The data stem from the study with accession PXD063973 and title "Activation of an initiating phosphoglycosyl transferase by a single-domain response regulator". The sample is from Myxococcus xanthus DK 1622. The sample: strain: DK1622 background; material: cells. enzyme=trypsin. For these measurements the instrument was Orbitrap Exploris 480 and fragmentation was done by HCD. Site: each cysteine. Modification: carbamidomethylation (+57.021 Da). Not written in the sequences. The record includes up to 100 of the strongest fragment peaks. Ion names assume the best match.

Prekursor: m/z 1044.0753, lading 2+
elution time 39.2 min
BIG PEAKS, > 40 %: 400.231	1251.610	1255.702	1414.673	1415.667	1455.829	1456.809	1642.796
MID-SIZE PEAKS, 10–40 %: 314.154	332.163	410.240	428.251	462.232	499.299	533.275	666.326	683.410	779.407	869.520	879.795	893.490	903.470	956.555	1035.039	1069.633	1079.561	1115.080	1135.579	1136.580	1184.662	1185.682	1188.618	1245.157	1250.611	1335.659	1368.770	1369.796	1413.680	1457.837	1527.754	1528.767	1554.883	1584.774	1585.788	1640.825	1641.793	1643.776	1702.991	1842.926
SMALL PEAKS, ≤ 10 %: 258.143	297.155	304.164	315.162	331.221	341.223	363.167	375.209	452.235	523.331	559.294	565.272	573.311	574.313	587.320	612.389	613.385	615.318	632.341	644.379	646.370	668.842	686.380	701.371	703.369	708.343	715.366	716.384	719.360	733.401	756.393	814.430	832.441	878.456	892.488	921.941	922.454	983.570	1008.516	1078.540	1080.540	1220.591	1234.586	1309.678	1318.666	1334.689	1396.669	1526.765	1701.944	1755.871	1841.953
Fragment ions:
mz,ion
258.143,b3
363.167,int SQF
400.231,y4
462.232,int VSQF
499.299,y5
533.275,b5
612.389,y6
615.318,b6-NH3
632.341,b6
683.410,y7
701.371,b7-H2O
719.360,b7
814.430,b8-H2O
832.441,b8
869.520,y9
956.555,y10
1069.633,y11
1184.662,y12
1255.702,y13
1368.770,y14
1455.829,y15
1554.883,y16
1701.944,y17
Match: AVSQFVSLADISSVALVGPAR
Confidence in the match: near certain, 99%
Theoretical neutral mass: 2086.1423 Da | Backbone bonds with an ion: 14 of 20 | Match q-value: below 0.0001 | Protein: Lipoprotein (MXAN_2837, Q1D8H5) | Residues: 81-101 | Neutral mass: 2086.136 Da | Residues the ladder does not order: A1-S3, S13-V14, G18-R21
Probably co-isolated: IMSLGGLYNGADLLTNFER, charge 2, m/z 1042.53; its peaks: b3 332.163, b6 559.294, y4 565.272, y6 779.407, y7 892.488, y10 1135.579